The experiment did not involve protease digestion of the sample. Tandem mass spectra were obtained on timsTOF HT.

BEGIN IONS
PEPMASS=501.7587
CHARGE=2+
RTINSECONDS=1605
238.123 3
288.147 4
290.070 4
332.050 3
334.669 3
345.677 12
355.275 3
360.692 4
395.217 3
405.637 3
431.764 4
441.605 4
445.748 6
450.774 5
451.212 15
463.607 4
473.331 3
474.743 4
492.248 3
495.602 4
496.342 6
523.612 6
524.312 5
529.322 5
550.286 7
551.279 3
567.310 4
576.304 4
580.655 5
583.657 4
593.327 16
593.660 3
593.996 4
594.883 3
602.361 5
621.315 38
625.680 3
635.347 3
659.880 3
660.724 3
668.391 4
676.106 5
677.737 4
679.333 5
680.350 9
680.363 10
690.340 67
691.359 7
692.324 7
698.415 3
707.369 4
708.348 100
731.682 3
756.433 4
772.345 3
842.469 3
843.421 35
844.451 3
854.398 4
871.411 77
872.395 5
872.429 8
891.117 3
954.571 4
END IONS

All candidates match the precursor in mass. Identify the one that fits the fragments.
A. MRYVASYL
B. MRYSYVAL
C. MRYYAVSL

A
Per candidate, the matched b and y ions number 5 for A, 3 for B and 3 for C.

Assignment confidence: very high, 99%
Peak labels:
- b_2, 288.15
- b_3, 451.21
- b_5, 621.32
- a_6, 680.35
- b_6-H2O, 690.34
- b_6, 708.35
- a_7, 843.42
- b_7, 871.41